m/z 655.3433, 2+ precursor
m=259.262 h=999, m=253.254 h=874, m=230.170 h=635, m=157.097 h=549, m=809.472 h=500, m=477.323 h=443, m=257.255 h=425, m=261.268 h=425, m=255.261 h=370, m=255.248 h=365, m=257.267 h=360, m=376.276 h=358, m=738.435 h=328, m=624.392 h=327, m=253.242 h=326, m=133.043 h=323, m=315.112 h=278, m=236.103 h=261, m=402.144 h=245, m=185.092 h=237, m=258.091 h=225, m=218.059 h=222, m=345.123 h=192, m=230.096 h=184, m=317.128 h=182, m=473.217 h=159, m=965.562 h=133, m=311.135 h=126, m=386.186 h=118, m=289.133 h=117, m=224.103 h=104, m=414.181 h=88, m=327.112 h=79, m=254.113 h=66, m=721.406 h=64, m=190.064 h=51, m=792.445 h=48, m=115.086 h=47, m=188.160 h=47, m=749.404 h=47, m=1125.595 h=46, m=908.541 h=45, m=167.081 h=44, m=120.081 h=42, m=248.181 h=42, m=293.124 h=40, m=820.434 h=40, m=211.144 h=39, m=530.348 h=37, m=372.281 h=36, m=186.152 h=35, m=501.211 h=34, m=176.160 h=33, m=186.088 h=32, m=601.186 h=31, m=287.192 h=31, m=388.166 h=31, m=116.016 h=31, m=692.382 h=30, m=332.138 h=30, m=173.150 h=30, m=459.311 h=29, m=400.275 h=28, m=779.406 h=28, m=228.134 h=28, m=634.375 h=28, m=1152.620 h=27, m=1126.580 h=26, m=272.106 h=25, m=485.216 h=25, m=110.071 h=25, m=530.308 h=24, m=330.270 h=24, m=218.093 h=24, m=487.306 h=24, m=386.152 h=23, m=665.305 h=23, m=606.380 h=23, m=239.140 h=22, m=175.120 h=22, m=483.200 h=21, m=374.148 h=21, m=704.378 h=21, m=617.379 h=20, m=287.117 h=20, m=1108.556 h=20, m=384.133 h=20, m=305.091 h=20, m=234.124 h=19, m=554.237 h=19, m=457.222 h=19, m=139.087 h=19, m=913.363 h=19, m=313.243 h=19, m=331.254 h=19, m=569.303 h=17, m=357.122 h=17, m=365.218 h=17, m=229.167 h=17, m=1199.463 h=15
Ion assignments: 376.276 y1 +K(tmt); 477.323 y2 +T; 624.392 y3 +F; 738.435 y4 +N; 809.472 y5 +A; 908.541 y6 +V; 965.562 y7 +G; 1125.595 y8 +C(cam); 185.092 b2 +SP; 345.123 b3 +C(cam); 402.144 b4 +G; 501.211 b5 +V; 459.311 y2-H2O; 606.380 y3-H2O; 721.406 y4-NH3; 792.445 y5-NH3; 167.081 b2-H2O; 327.112 b3-H2O; 384.133 b4-H2O; 483.200 b5-H2O; 554.237 b6-H2O; 157.097 a2; 317.128 a3; 374.148 a4; 473.217 a5; 228.134 int. GVA; 315.112 int. PC(cam)G; 388.166 int. C(cam)GVA; 414.181 int. PC(cam)GV; 485.216 int. PC(cam)GVA; 120.081 immonium F; 133.043 immonium C(cam); 230.170 cleaved tag
Candidates:
  SPC(cam)GVANFTK(tmt), secure, 99%
Mods: carbamidomethylation on C3 and a TMT 6/10/11-plex tag on K10 | Formula: C54[13C]4H93N14[15N]O17S | Theoretical neutral mass: 1308.6699 Da | Explained intensity: 45% | Cleavages seen: 8 of 9 | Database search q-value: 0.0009 | Species: Mytilus galloprovincialis | Observed mass: 1308.672 Da | Stretches of unproven order: S1-P2

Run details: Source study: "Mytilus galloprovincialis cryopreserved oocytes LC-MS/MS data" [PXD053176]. The sample is from Mytilus galloprovincialis. Sample details: material: oocytes; multiplexed conditions: seawater control, DMSO 1.5 M, ethylene glycol 1.5 M, each cryoprotectant with flash freezing or monitored slow freezing; fraction: 4. The protease used was trypsin. Spectrometer: LTQ Orbitrap Elite.